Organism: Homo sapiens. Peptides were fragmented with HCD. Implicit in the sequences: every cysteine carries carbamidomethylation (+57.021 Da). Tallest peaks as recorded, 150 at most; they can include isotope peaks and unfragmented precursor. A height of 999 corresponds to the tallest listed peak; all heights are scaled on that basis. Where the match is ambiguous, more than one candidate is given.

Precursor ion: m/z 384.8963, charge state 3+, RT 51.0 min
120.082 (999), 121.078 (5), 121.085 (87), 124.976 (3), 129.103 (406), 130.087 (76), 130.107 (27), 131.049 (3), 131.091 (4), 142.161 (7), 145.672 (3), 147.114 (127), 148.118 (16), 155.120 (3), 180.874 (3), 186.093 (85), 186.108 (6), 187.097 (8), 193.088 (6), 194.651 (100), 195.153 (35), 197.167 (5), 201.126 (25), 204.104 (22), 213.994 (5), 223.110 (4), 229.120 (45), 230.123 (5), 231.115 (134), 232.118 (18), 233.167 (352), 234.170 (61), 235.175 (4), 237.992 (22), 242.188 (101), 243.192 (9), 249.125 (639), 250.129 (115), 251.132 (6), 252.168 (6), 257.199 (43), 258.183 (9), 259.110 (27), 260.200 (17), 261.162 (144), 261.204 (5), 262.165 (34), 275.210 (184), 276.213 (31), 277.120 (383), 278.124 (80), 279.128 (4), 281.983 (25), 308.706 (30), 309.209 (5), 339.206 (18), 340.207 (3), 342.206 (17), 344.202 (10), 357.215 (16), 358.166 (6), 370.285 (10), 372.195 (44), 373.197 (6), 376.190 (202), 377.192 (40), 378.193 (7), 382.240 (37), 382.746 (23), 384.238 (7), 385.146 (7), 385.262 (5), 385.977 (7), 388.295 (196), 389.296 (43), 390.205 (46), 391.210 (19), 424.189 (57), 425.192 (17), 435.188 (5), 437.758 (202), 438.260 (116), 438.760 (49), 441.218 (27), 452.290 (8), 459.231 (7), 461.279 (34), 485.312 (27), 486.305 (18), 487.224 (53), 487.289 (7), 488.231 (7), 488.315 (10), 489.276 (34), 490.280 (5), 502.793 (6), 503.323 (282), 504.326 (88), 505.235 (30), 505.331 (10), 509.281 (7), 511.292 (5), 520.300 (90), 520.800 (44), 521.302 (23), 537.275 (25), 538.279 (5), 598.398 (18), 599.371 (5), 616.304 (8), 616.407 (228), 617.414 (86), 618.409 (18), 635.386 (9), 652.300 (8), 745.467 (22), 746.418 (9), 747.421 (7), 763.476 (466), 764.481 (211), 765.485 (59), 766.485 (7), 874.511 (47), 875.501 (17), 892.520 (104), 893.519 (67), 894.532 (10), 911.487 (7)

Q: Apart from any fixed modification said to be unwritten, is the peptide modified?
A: No, none to report.

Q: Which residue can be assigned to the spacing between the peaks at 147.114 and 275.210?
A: Peak-to-peak difference 128.096; matches lysine (K), residue mass 128.095.

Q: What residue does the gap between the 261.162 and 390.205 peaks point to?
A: Here the gap is 129.043, a match for glutamate (E) with its residue mass of 129.043.

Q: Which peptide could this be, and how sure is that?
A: IFEFLDLKK
Probability: 0.99

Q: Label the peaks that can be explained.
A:
120.082 immonium F
121.085 immonium F 13C
129.103 y1-18
130.087 y1-17
130.107 y1-18 13C
131.091 y1-17 13C
147.114 y1
148.118 y1 13C
194.651 y3^2+
195.153 y3^2+ 13C
201.126 int LD-28
229.120 int LD
230.123 int LD 13C
233.167 a2
234.170 a2 13C
235.175 a2 13C2
242.188 int LK
243.192 int LK 13C
249.125 int FE-28
250.129 int FE-28 13C
251.132 int FE-28 13C2
252.168 y4^2+
257.199 y2-18
258.183 y2-17
259.110 int FE-18
261.162 b2
262.165 b2 13C
275.210 y2
276.213 y2 13C
277.120 int FE
278.124 int FE 13C
279.128 int FE 13C2
308.706 y5^2+
309.209 y5^2+ 13C
342.206 int LDL
357.215 int DLK
370.285 y3-18
372.195 b3-18
373.197 b3-18 13C
376.190 int FLD
377.192 int FLD 13C
378.193 int FLD 13C2
382.240 y6^2+
388.295 y3
389.296 y3 13C
390.205 b3
391.210 b3 13C
424.189 int FEF
425.192 int FEF 13C
437.758 y7-18^2+
438.260 y7-18^2+ 13C
438.760 y7-18^2+ 13C2
485.312 y4-18
489.276 int FLDL
490.280 int FLDL 13C
503.323 y4
504.326 y4 13C
505.235 int EFLD
505.331 y4 13C2
509.281 a4
511.292 y8-18^2+
520.300 y8^2+
520.800 y8^2+ 13C
521.302 y8^2+ 13C2
537.275 b4
538.279 b4 13C
598.398 y5-18
616.407 y5
617.414 y5 13C
745.467 y6-18
763.476 y6
764.481 y6 13C
765.485 y6 13C2
766.485 y6 13C3
874.511 y7-18
875.501 y7-17
892.520 y7
893.519 y7 13C

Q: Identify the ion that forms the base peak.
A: m/z 120.082 is immonium F: the immonium ion of phenylalanine.